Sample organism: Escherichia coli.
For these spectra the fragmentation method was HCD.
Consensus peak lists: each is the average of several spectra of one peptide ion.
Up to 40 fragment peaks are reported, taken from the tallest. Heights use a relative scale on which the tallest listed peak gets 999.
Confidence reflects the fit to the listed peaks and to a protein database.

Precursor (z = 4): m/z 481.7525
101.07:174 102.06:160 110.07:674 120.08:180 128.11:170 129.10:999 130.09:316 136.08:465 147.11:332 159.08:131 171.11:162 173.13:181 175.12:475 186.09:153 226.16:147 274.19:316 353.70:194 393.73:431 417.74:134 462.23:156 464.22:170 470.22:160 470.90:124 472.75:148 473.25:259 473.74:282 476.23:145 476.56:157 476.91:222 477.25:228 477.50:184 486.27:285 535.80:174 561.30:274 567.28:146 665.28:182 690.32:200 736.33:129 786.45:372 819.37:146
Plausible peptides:
* QTLHSDATVGQPKVESAR, probability 90%
Elemental formula: C80H134N26O29
Bonds covered: 7 of 17
Protein's organism: Escherichia coli
Order not shown by the fragments: Q1-S5, D6-T8, G10-Q11, P12-K13, E15-A17
Annotated peaks: H immonium = 110.07, y1 = 175.12, y7^2+ = 393.73, y7 = 786.45, y9^2+ = 486.27, y5 = 561.30, b9^2+ = 477.25, p-NH3^4+ = 477.50, b6-NH3 = 665.28, a1 = 101.07, y10^2+ = 535.80, E immonium = 102.06, y4 = 462.23, b5 = 567.28, b7-NH3 = 736.33